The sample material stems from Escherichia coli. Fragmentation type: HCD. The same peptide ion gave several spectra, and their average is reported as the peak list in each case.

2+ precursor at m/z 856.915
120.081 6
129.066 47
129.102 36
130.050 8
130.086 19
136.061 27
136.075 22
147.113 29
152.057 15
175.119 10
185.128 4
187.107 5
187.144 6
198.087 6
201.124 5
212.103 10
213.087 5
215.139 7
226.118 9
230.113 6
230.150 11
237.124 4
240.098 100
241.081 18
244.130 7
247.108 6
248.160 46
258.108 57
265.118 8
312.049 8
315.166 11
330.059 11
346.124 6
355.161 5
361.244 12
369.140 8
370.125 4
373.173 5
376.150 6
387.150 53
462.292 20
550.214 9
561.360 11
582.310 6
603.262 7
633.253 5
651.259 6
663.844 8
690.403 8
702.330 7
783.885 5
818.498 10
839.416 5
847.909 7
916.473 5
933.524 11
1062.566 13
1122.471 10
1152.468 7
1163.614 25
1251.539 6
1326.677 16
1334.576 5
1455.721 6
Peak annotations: 147.113 [y1], 248.160 [y2], 361.244 [y3], 462.292 [y4], 561.360 [y5], 690.403 [y6], 818.498 [y7], 933.524 [y8], 1062.566 [y9], 1163.614 [y10], 582.310 [y10^2], 1326.677 [y11], 663.844 [y11^2], 1455.721 [y12], 130.050 [b1], 258.108 [b2], 387.150 [b3], 550.214 [b4], 651.259 [b5], 1152.468 [b9], 1251.539 [b10], 129.102 [y1-H2O], 130.086 [y1-NH3], 230.150 [y2-H2O], 240.098 [b2-H2O], 241.081 [b2-NH3], 369.140 [b3-H2O], 370.125 [b3-NH3], 633.253 [b5-H2O], 1334.576 [b11-H2O], 230.113 [a2], 847.909 [precursor-H2O^2], 187.144 [TL-CO internal], 201.124 [VT internal], 215.139 [TL internal], 237.124 [YT-CO internal], 244.130 [DK internal], 247.108 [YT-H2O internal], 265.118 [YT internal], 346.124 [TED internal], 355.161 [EDK-H2O internal], 373.173 [EDK internal], 136.075 [imm. Y]
Peptide matches: {"[Acetyl]-SQEYTEDKEVTLTK": 0.99}
Mods: acetylation on the N-terminus
Molecular formula: C73H117N17O30
Theoretical neutral mass: 1711.8152 Da
Matched intensity: 75%
Backbone bonds with an ion: 13 of 13